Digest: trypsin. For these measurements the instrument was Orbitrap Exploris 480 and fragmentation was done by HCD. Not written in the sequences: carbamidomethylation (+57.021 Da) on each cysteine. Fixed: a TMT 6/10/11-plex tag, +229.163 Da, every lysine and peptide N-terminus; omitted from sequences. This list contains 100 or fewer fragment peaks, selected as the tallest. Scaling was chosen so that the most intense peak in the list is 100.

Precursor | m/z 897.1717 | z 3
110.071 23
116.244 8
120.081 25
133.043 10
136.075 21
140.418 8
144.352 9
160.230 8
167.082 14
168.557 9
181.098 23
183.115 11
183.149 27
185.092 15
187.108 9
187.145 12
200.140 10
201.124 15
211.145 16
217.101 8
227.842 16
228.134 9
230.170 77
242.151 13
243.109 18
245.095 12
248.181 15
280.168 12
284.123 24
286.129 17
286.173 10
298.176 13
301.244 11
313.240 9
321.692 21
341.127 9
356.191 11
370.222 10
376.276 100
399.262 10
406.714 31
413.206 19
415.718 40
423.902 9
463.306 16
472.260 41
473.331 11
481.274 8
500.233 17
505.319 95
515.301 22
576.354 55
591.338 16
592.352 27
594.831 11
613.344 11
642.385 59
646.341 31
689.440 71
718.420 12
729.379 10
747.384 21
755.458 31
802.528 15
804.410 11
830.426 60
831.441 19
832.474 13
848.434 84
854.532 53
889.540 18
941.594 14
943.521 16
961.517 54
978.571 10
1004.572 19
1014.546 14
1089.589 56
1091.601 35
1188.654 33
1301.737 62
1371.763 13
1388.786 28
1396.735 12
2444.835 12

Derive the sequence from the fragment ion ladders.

The precursor at m/z 897.1717, charge 3+, has a neutral mass of 2688.493 Da.

y series, reading in from the C-terminus, initial value water plus a proton (19.018):
y1 376.276: +357.258 = K(+229.16)
y2 505.319: +129.043 = E
y3 576.354: +71.035 = A
y4 689.440: +113.086 = L/I
y5 802.528: +113.088 = L/I
y7 1004.572: +202.044 = perhaps D + S (order unknown)
y8 1091.601: +87.029 = S
What remains between the final y ion and the whole peptide (MH+)? 1597.90 = a stretch of undetermined residues

b ions, from the N-terminus, starting at a proton (1.007):
b 515.301: +514.294 = perhaps E + R, or V + W, after taking off the terminal +229.16 (order unknown)
b 646.341: +131.040 = M
b 747.384: +101.043 = T
b 848.434: +101.050 = T
b 961.517: +113.083 = L/I
b 1089.589: +128.072 = Q
b 1188.654: +99.065 = V
b 1301.737: +113.083 = L/I
b 1388.786: +87.049 = S

The complement of y 1091.601 lies 210.12 from b 1388.786: perhaps L/I + P (order unknown)

Reading, N- to C-terminus: <514.294>MTTLQVLS<210.12>S<202.044>LLAEK (unresolved stretches are given as masses). Each L may be isoleucine.

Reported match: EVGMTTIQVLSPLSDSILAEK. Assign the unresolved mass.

514.294 Da is [+229.1629]-EVG, whose residues add up to 514.295.
210.12 Da is PL, whose residues add up to 210.137.
202.044 Da is DS, whose residues add up to 202.059.
Calculated mass 2688.503 Da; observed 2688.493 Da.

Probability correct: 0.99
Matched peaks:
  376.276 y1+
  505.319 y2+
  848.434 b6+
  230.170 cleaved tag
  689.440 y4+
  1301.737 b10+
  830.426 b6-H2O+
  642.385 y10-H2O++
  1089.589 b8+
  576.354 y3+
  961.517 b7+
  1091.601 y8+
  1188.654 b9+
  646.341 b4+
  1388.786 b11+
  183.149 PL-CO internal
  515.301 b3+
  747.384 b5+
  1004.572 y7+
  889.540 y6+
  500.233 PLSDS internal
  211.145 PL internal
  943.521 b7-H2O+
  201.124 LS internal
  802.528 y5+
  185.092 SP internal
  167.082 SP-H2O internal
  1371.763 b11-NH3+
  298.176 LSP internal
  242.151 IQ internal
  280.168 y3-NH3++
  729.379 b5-H2O+
  200.140 QV-CO internal
  228.134 QV internal